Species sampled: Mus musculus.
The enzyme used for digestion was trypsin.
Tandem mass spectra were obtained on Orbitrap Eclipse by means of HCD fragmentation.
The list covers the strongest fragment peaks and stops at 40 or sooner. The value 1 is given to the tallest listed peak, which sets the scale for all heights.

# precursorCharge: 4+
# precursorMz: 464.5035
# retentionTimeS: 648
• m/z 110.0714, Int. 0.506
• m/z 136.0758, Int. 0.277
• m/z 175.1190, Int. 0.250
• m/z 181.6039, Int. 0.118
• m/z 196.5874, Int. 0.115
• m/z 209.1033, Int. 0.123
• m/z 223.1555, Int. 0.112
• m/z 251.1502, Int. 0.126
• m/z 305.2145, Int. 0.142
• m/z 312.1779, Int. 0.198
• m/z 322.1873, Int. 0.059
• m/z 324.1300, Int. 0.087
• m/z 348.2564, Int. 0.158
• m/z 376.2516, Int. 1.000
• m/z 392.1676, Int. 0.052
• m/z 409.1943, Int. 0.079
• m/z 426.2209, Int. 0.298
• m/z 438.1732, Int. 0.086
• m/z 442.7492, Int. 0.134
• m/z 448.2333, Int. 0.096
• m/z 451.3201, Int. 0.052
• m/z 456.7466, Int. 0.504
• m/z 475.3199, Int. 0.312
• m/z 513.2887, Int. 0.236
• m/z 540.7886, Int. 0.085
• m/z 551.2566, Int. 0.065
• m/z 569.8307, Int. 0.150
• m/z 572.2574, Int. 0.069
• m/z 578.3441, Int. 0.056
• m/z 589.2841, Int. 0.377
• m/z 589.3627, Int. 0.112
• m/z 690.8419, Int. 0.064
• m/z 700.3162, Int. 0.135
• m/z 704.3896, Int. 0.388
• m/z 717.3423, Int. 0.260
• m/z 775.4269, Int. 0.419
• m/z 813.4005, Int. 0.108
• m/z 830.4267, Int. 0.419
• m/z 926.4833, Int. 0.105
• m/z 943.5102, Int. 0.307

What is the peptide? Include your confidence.
(+304.21)-AVNDAHLLQYNHR
Probability: 0.99

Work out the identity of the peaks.
110.0714 = imm. H, 136.0758 = imm. Y, 175.1190 = y1, 209.1033 = internal AH, 223.1555 = internal HL-CO, 251.1502 = internal HL, 305.2145 = intact tag, 312.1779 = y2, 322.1873 = internal AHL, 324.1300 = internal DAH, 348.2564 = a1, 376.2516 = b1, 409.1943 = y3-NH3, 426.2209 = y3, 438.1732 = internal NDAH, 448.2333 = b6-NH3++, 456.7466 = b6++, 475.3199 = b2, 513.2887 = b7++, 540.7886 = y8++, 569.8307 = b8++, 572.2574 = y4-NH3, 589.2841 = y4, 589.3627 = b3, 690.8419 = y11++, 700.3162 = y5-NH3, 704.3896 = b4, 717.3423 = y5, 775.4269 = b5, 813.4005 = y6-NH3, 830.4267 = y6, 926.4833 = y7-NH3, 943.5102 = y7

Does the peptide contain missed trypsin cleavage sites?
No site was missed.

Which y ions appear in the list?
y1, y2, y3, y4, y5, y6, y7, y8 and y11.

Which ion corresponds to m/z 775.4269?
Assignment for m/z 775.4269: b5, i.e. the first 5 residues (AVNDA), charge 1+.

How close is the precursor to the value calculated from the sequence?
Since the calculated m/z is 464.5028, the error works out to +1.5 ppm.